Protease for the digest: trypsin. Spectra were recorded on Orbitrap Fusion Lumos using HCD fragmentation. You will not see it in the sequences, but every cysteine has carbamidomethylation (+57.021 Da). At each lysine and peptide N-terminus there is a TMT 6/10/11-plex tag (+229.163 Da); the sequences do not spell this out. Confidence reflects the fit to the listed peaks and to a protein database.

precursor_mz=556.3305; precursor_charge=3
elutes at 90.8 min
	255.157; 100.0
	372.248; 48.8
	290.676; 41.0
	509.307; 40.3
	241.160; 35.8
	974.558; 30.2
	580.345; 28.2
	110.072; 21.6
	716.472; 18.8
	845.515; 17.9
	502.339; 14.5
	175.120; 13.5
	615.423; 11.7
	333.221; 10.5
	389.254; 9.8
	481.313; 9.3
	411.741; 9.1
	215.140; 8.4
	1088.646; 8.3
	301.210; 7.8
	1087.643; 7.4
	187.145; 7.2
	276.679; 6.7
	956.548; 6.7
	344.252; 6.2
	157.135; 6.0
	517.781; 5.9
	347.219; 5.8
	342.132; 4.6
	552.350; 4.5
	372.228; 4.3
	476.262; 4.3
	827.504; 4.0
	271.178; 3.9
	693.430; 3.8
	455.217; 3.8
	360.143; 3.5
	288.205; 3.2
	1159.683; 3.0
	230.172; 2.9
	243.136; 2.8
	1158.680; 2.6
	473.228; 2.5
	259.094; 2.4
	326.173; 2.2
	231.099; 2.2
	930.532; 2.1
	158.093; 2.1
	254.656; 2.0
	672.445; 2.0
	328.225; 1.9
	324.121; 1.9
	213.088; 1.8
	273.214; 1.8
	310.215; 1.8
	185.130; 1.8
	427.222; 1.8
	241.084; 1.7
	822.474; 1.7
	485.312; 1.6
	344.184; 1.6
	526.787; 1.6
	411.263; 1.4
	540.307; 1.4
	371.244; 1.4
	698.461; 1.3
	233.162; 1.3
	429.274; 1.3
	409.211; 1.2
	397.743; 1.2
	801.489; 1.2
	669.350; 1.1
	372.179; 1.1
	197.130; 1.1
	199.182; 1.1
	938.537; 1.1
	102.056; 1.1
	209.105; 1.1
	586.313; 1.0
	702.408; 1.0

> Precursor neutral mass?
1665.970 Da, which is the difference m/z − 1.00728 multiplied by 3.

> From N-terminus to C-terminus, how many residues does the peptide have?
Peptide length = 13 residues.

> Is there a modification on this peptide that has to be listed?
The answer is no.

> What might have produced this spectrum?
AAHAIEETLITIR
Match confidence: 99%

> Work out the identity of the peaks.
  102.06 imm E
  110.07 imm H
  157.14 int AI-CO
  158.09 y1-NH3
  175.12 y1
  185.13 int AI
  187.15 int TL-CO
  197.13 int TL-H2O
  209.11 int AH
  213.09 int ET-H2O
  215.14 int TL
  230.17 tag ion
  231.10 int ET
  241.08 int EE-H2O
  243.14 int IE
  255.16 b3(2+)
  259.09 int EE
  271.18 y2-NH3
  273.21 a1
  288.21 y2
  290.68 b4(2+)
  301.21 b1
  310.22 int TLI-H2O
  326.17 int ETL-H2O
  328.23 int TLI
  342.13 int EET-H2O
  344.18 int ETL
  344.25 a2
  347.22 b5(2+)
  360.14 int EET
  371.24 y3-H2O
  372.18 int IEE
  372.23 y3-NH3
  372.25 b2
  389.25 y3
  411.74 b6(2+)
  429.27 int TLIT
  473.23 int IEET
  476.26 b7(2+)
  481.31 a3
  485.31 y4-NH3
  502.34 y4
  509.31 b3
  517.78 b8-H2O(2+)
  526.79 b8(2+)
  552.35 a4
  580.35 b4
  615.42 y5
  693.43 b5
  698.46 y6-H2O
  716.47 y6
  822.47 b6
  827.50 y7-H2O
  845.52 y7
  956.55 y8-H2O
  974.56 y8
  1087.64 y9
  1088.65 y9 M+1
  1158.68 y10
  1159.68 y10 M+1

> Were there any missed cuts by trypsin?
No, none.

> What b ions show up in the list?
b1, b2, b3, b4, b5, b6, b7 and b8.

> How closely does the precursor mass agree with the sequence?
Theory gives m/z 556.3278; the error is then +4.8 ppm.